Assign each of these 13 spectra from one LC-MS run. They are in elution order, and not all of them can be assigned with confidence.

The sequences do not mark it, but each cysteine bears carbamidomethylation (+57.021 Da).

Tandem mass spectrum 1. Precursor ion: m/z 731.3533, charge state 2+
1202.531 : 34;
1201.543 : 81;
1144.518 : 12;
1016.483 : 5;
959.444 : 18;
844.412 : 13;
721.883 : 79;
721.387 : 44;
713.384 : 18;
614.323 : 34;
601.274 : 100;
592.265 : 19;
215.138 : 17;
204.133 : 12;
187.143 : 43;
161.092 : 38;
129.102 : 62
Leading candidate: RQSLETEDGQGVAA isolated at M+1
How sure: 0.99
Lower-ranked matches: -
Modifications: none; Chemical formula: C58H97N19O25; Theoretical neutral mass: 1459.6903 Da; Measured neutral mass: 1460.692 Da (M+1 peak); Order not shown by the fragments: R1-E5, T6-E7, G9-Q10
Fragment matches:
1202.531 : 34 (unknown);
1201.543 : 81 (b11);
1144.518 : 12 (b10);
1016.483 : 5 (unknown);
959.444 : 18 (b8);
844.412 : 13 (b7);
721.883 : 79 (unknown);
721.387 : 44 (unknown);
713.384 : 18 (unknown);
614.323 : 34 (b5);
601.274 : 100 (b11^2);
592.265 : 19 (b11-H2O^2);
215.138 : 17 (unknown);
204.133 : 12 (unknown);
187.143 : 43 (unknown);
161.092 : 38 (y2);
129.102 : 62 (unknown)

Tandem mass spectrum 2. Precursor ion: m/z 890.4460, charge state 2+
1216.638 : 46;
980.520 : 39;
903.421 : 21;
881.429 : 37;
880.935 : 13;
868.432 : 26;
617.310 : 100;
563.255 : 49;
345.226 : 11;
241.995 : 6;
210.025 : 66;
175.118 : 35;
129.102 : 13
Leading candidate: YRQDVLTPSMNELGR isolated at M+1
How sure: 0.90
Lower-ranked matches: -
Modifications: none; Chemical formula: C75H123N23O25S; Theoretical neutral mass: 1777.8781 Da; Measured neutral mass: 1778.877 Da (M+1 peak); Order not shown by the fragments: Y1-D4, V5-T7, P8-E12, L13-G14
Fragment matches:
1216.638 : 46 (y11);
980.520 : 39 (unknown);
903.421 : 21 (y8);
881.429 : 37 (precursor-NH3^2);
880.935 : 13 (precursor-H2O^2);
868.432 : 26 (unknown);
617.310 : 100 (unknown);
563.255 : 49 (b4);
345.226 : 11 (y3);
241.995 : 6 (unknown);
210.025 : 66 (unknown);
175.118 : 35 (y1);
129.102 : 13 (unknown)

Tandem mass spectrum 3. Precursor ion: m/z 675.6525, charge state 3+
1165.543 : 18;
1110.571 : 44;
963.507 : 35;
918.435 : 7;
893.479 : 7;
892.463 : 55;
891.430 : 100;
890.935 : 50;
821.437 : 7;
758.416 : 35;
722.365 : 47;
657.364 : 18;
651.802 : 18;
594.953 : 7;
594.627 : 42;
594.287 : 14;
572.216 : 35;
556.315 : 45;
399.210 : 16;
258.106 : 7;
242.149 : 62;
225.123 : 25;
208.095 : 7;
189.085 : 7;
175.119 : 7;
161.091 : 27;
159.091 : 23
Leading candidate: TSSIFWHDYETTGINPR isolated at M+1
How sure: 0.90
Lower-ranked matches: -
Modifications: none; Chemical formula: C91H130N24O29; Theoretical neutral mass: 2022.9436 Da; Measured neutral mass: 2023.936 Da (M+1 peak); Order not shown by the fragments: T1-S2, S3-W6, D8-E10, G13-P16
Fragment matches:
1165.543 : 18 (y10);
1110.571 : 44 (unknown);
963.507 : 35 (unknown);
918.435 : 7 (y15^2);
893.479 : 7 (unknown);
892.463 : 55 (unknown);
891.430 : 100 (unknown);
890.935 : 50 (unknown);
821.437 : 7 (unknown);
758.416 : 35 (y7);
722.365 : 47 (unknown);
657.364 : 18 (y6);
651.802 : 18 (y11^2);
594.953 : 7 (unknown);
594.627 : 42 (unknown);
594.287 : 14 (unknown);
572.216 : 35 (unknown);
556.315 : 45 (y5);
399.210 : 16 (unknown);
258.106 : 7 (b3-H2O);
242.149 : 62 (unknown);
225.123 : 25 (unknown);
208.095 : 7 (unknown);
189.085 : 7 (b2);
175.119 : 7 (y1);
161.091 : 27 (a2);
159.091 : 23 (imm W)

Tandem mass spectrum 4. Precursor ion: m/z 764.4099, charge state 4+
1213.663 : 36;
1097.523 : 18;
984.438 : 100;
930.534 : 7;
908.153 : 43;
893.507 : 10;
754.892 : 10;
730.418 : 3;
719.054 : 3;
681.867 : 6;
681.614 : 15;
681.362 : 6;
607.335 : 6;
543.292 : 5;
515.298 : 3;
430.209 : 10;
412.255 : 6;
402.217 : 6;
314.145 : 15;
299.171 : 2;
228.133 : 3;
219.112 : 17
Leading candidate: NIAGVLM(ox)AIGAGERPVTWAREVLEGRDR isolated at M+2
How sure: 0.45
Lower-ranked matches: other, 0.55
Measured neutral mass: 3053.610 Da (M+2 peak)
Fragment matches:
1213.663 : 36 (unknown);
1097.523 : 18 (unknown);
984.438 : 100 (unknown);
930.534 : 7 (unknown);
908.153 : 43 (unknown);
893.507 : 10 (unknown);
754.892 : 10 (unknown);
730.418 : 3 (unknown);
719.054 : 3 (unknown);
681.867 : 6 (unknown);
681.614 : 15 (unknown);
681.362 : 6 (unknown);
607.335 : 6 (unknown);
543.292 : 5 (unknown);
515.298 : 3 (unknown);
430.209 : 10 (unknown);
412.255 : 6 (unknown);
402.217 : 6 (unknown);
314.145 : 15 (unknown);
299.171 : 2 (b3);
228.133 : 3 (b2);
219.112 : 17 (unknown)

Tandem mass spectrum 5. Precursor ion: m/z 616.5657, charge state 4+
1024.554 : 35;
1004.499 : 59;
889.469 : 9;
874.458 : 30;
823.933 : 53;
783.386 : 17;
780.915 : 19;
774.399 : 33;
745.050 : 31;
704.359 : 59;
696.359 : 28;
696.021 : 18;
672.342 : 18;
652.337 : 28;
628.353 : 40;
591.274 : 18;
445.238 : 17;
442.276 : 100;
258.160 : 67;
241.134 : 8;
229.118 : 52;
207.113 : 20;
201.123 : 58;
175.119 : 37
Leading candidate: LDFAGDRINGVWIDGKLETADR isolated at M+2
How sure: 0.45
Lower-ranked matches: LDFAGDRIN(deam)GVWIDGKLETADR isolated at M+1, 0.45
Measured neutral mass: 2462.234 Da (M+2 peak)
Fragment matches, assuming the first:
1024.554 : 35 (unknown);
1004.499 : 59 (y9);
889.469 : 9 (y8);
874.458 : 30 (unknown);
823.933 : 53 (unknown);
783.386 : 17 (y21^3);
780.915 : 19 (unknown);
774.399 : 33 (unknown);
745.050 : 31 (y20^3);
704.359 : 59 (y6);
696.359 : 28 (y19^3 13C);
696.021 : 18 (y19^3);
672.342 : 18 (y18^3);
652.337 : 28 (y11^2);
628.353 : 40 (unknown);
591.274 : 18 (y5);
445.238 : 17 (y8^2);
442.276 : 100 (unknown);
258.160 : 67 (unknown);
241.134 : 8 (unknown);
229.118 : 52 (b2);
207.113 : 20 (unknown);
201.123 : 58 (a2);
175.119 : 37 (y1)

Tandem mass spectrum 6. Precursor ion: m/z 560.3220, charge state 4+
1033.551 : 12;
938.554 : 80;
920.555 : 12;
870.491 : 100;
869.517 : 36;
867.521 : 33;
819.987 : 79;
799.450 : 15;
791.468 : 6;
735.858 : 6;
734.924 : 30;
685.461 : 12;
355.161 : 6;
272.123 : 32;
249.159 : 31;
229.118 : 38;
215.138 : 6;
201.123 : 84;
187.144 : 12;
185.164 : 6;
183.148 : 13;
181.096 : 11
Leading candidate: VEGDVVGAYLHGNKIGAVVVLK isolated at M+1
How sure: 0.30
Lower-ranked matches: VEGDVVGAYLHGNKIGVAVVLK isolated at M+1, 0.25; other, 0.45
Measured neutral mass: 2237.259 Da (M+1 peak)
Fragment matches, assuming the first:
1033.551 : 12 (unknown);
938.554 : 80 (unknown);
920.555 : 12 (unknown);
870.491 : 100 (unknown);
869.517 : 36 (y17^2);
867.521 : 33 (unknown);
819.987 : 79 (y16^2);
799.450 : 15 (unknown);
791.468 : 6 (y15^2);
735.858 : 6 (unknown);
734.924 : 30 (unknown);
685.461 : 12 (y7);
355.161 : 6 (unknown);
272.123 : 32 (internal GDV);
249.159 : 31 (unknown);
229.118 : 38 (b2);
215.138 : 6 (unknown);
201.123 : 84 (a2);
187.144 : 12 (unknown);
185.164 : 6 (unknown);
183.148 : 13 (unknown);
181.096 : 11 (unknown)

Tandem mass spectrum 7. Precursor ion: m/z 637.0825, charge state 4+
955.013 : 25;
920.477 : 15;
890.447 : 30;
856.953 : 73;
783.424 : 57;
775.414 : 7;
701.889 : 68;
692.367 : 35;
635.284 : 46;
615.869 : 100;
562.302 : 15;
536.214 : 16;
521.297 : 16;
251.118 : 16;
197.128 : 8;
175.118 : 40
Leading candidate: MFEQVPVFYGDPLRPEVLHAAK isolated at M+2
How sure: 0.90
Lower-ranked matches: -
Modifications: none; Chemical formula: C119H179N29O31S; Theoretical neutral mass: 2542.3043 Da; Measured neutral mass: 2544.301 Da (M+2 peak); Order not shown by the fragments: M1-Q4, P6-V7, G10-D11, P12-K22
Fragment matches:
955.013 : 25 (y17^2);
920.477 : 15 (unknown);
890.447 : 30 (unknown);
856.953 : 73 (y15^2);
783.424 : 57 (y14^2);
775.414 : 7 (unknown);
701.889 : 68 (y13^2);
692.367 : 35 (unknown);
635.284 : 46 (b5);
615.869 : 100 (y11^2);
562.302 : 15 (unknown);
536.214 : 16 (b4);
521.297 : 16 (unknown);
251.118 : 16 (a2);
197.128 : 8 (internal VP);
175.118 : 40 (unknown)

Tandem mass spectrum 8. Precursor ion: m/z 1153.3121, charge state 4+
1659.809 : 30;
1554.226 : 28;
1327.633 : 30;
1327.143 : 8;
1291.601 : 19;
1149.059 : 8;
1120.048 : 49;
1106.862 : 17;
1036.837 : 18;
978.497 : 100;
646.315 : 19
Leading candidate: VIEHFDVHWQPLPDYNLEHPADPFRPYGTTPGHALEWAR isolated at M+2
How sure: 0.55
Lower-ranked matches: other, 0.45
Measured neutral mass: 4609.219 Da (M+2 peak)
Fragment matches:
1659.809 : 30 (unknown);
1554.226 : 28 (y27^2);
1327.633 : 30 (b22^2 13C);
1327.143 : 8 (b22^2);
1291.601 : 19 (b10);
1149.059 : 8 (unknown);
1120.048 : 49 (y20^2);
1106.862 : 17 (unknown);
1036.837 : 18 (unknown);
978.497 : 100 (y17^2);
646.315 : 19 (b10^2)

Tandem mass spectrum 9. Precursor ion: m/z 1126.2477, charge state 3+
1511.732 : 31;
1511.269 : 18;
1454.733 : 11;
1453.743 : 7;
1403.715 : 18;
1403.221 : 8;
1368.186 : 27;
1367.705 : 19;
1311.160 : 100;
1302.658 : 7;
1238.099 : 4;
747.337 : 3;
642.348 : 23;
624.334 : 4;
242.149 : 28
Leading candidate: GLAIDTALPSGEEFPRFTEFWVEKPKPADK isolated at M+1
How sure: 0.60
Lower-ranked matches: other, 0.40
Measured neutral mass: 3375.721 Da (M+1 peak)
Fragment matches:
1511.732 : 31 (unknown);
1511.269 : 18 (y26^2);
1454.733 : 11 (unknown);
1453.743 : 7 (y25^2);
1403.715 : 18 (y24^2 13C);
1403.221 : 8 (y24^2);
1368.186 : 27 (unknown);
1367.705 : 19 (y23^2);
1311.160 : 100 (y22^2);
1302.658 : 7 (y22-NH3^2);
1238.099 : 4 (unknown);
747.337 : 3 (unknown);
642.348 : 23 (b7);
624.334 : 4 (b7-H2O);
242.149 : 28 (b3)

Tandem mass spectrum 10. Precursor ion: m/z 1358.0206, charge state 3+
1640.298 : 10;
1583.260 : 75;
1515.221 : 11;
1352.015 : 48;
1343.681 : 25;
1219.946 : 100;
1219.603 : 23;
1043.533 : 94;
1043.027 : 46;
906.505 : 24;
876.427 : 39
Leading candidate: TVVDGIAHIHASFNNTIVTITDRQGNALSWATSGGSGFR isolated at M+1
How sure: 0.55
Lower-ranked matches: other, 0.45
Measured neutral mass: 4071.040 Da (M+1 peak)
Fragment matches:
1640.298 : 10 (unknown);
1583.260 : 75 (y30^2);
1515.221 : 11 (unknown);
1352.015 : 48 (precursor-NH3^3);
1343.681 : 25 (unknown);
1219.946 : 100 (unknown);
1219.603 : 23 (unknown);
1043.533 : 94 (unknown);
1043.027 : 46 (unknown);
906.505 : 24 (b9);
876.427 : 39 (y17^2)

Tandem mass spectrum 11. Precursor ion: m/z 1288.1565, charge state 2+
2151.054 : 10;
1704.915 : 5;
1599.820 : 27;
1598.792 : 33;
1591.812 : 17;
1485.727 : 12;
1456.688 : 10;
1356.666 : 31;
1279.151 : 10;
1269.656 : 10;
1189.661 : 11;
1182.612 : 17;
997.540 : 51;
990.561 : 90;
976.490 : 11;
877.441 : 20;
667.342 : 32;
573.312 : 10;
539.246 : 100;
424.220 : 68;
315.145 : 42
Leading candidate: DGSLYEVLVLESSGQPVLDQAAQR isolated at M+1
How sure: 0.90
Lower-ranked matches: -
Modifications: none; Chemical formula: C111H180N30O40; Theoretical neutral mass: 2573.2973 Da; Measured neutral mass: 2574.298 Da (M+1 peak); Order not shown by the fragments: D1-L8, G14-Q15, P16-D19, Q20-R24
Fragment matches:
2151.054 : 10 (unknown);
1704.915 : 5 (unknown);
1599.820 : 27 (unknown);
1598.792 : 33 (y15);
1591.812 : 17 (unknown);
1485.727 : 12 (y14);
1456.688 : 10 (unknown);
1356.666 : 31 (y13);
1279.151 : 10 (precursor-NH3^2);
1269.656 : 10 (y12);
1189.661 : 11 (unknown);
1182.612 : 17 (y11);
997.540 : 51 (y9);
990.561 : 90 (unknown);
976.490 : 11 (b9);
877.441 : 20 (b8);
667.342 : 32 (unknown);
573.312 : 10 (y5);
539.246 : 100 (unknown);
424.220 : 68 (unknown);
315.145 : 42 (unknown)

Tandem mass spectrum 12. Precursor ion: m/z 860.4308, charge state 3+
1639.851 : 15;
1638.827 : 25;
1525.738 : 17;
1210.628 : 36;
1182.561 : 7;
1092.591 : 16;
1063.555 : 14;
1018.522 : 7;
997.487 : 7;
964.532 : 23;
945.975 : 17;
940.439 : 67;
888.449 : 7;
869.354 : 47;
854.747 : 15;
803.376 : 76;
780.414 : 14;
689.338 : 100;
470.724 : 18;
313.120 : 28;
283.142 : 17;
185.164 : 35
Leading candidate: VSYRELLAMFWELHNPTQGMR isolated at M+1
How sure: 0.90
Lower-ranked matches: -
Modifications: none; Chemical formula: C116H176N32O31S2; Theoretical neutral mass: 2577.2621 Da; Measured neutral mass: 2578.271 Da (M+1 peak); Order not shown by the fragments: V1-M9, P16-R21
Fragment matches:
1639.851 : 15 (unknown);
1638.827 : 25 (b13);
1525.738 : 17 (b12);
1210.628 : 36 (b10);
1182.561 : 7 (y10);
1092.591 : 16 (unknown);
1063.555 : 14 (b9);
1018.522 : 7 (unknown);
997.487 : 7 (unknown);
964.532 : 23 (unknown);
945.975 : 17 (unknown);
940.439 : 67 (y8);
888.449 : 7 (b14^2);
869.354 : 47 (unknown);
854.747 : 15 (unknown);
803.376 : 76 (y7);
780.414 : 14 (unknown);
689.338 : 100 (y6);
470.724 : 18 (y8^2);
313.120 : 28 (unknown);
283.142 : 17 (unknown);
185.164 : 35 (unknown)

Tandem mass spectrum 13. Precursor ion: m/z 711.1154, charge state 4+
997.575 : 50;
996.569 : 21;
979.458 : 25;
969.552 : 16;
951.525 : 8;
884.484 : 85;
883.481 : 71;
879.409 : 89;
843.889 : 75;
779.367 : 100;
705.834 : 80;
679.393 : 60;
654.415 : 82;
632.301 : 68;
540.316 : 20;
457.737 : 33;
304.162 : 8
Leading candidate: KLLEGIPMSLAEFFSFDEPVREER isolated at M+2
How sure: 0.90
Lower-ranked matches: -
Modifications: none; Chemical formula: C129H199N31O39S; Theoretical neutral mass: 2838.4262 Da; Measured neutral mass: 2840.432 Da (M+2 peak); Order not shown by the fragments: K1-I6, P7-M8, S9-L10, S15-D17, E18-E22, E23-R24
Fragment matches:
997.575 : 50 (unknown);
996.569 : 21 (unknown);
979.458 : 25 (y16^2);
969.552 : 16 (unknown);
951.525 : 8 (b9-H2O);
884.484 : 85 (unknown);
883.481 : 71 (unknown);
879.409 : 89 (y14^2);
843.889 : 75 (y13^2);
779.367 : 100 (y12^2);
705.834 : 80 (y11^2);
679.393 : 60 (unknown);
654.415 : 82 (b6);
632.301 : 68 (y10^2);
540.316 : 20 (unknown);
457.737 : 33 (y7^2);
304.162 : 8 (y2)

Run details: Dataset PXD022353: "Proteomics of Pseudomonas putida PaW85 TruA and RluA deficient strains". The sample was obtained from Pseudomonas putida KT2440. The sample: strain: PaW85 (KT2440 isogenic); material: whole cells; genotype: rluA deletion; medium: M9 glucose + casamino acids; time: mid-log phase. The peptides result from digestion with trypsin. The instrument was LTQ Orbitrap XL.